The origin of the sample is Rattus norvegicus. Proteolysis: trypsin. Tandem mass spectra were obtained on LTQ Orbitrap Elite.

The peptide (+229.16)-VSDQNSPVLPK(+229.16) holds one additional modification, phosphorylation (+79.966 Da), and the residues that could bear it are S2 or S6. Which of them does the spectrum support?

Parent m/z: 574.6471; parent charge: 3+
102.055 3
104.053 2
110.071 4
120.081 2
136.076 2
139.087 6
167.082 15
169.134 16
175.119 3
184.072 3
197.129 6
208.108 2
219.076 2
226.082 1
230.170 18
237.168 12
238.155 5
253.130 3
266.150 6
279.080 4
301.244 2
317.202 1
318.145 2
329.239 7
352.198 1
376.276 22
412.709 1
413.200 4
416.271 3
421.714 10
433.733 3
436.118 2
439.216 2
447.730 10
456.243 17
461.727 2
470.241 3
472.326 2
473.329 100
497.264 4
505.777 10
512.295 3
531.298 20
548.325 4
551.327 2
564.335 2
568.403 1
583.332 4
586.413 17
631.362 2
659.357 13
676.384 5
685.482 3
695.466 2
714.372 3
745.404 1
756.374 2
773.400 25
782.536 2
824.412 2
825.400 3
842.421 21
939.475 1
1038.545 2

With the modification at S6, the peptide reads (+229.16)-VSDQNS(+79.97)PVLPK(+229.16). The ion evidence from b3 at 531.298, b4 at 659.357 and b5 at 773.400 matches a modified S6 and not a modification on S2.

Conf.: very high
Labelled peaks: 376.276 y1, 473.329 y2, 237.168 y2^2, 586.413 y3, 685.482 y4, 782.536 y5, 329.239 b1, 416.271 b2, 531.298 b3, 659.357 b4, 773.400 b5, 568.403 y3-H2O, 756.374 b5-NH3, 842.421 b6-H3PO4, 939.475 b7-H3PO4, 1038.545 b8-H3PO4, 301.244 a1, 631.362 a4, 745.404 a5, 169.134 internal-PV-CO, 197.129 internal-PV, 230.170 whole tag